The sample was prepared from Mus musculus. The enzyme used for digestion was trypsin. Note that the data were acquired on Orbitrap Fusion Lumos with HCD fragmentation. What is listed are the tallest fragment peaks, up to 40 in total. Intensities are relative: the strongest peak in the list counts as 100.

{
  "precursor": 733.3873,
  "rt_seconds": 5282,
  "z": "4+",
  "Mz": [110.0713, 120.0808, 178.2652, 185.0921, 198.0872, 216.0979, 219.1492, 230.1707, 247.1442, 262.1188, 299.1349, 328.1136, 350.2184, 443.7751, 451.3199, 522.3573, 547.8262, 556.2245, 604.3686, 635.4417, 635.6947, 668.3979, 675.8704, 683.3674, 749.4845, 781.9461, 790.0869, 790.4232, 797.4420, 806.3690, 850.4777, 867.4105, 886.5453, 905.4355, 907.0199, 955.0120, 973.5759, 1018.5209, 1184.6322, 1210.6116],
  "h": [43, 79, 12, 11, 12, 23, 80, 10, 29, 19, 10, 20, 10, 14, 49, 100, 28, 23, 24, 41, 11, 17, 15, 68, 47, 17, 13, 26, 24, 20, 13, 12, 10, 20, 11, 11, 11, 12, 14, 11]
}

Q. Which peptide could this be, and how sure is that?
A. VFNTTPDDLDLHVIYDVSHNIAK[TMTpro] [very strong]

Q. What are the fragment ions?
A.
110.0713,imm. H
120.0808,imm. F
198.0872,int(NT-H2O)
216.0979,int(NT)
219.1492,a2
247.1442,b2
262.1188,int(FN)
328.1136,int(PDD)
350.2184,int(LHV)
443.7751,y5++
451.3199,y1
522.3573,y2
556.2245,int(PDDLD)
635.4417,y3
675.8704,y9++
749.4845,y4
781.9461,y11++
790.0869,y18+++
790.4232,y18+++ isotope
850.4777,y12++
886.5453,y5
907.0199,y13++
973.5759,y6
1184.6322,y18++

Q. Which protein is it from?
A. RNA-splicing ligase RtcB homolog (Rtcb, Q99LF4), residues 335 to 357.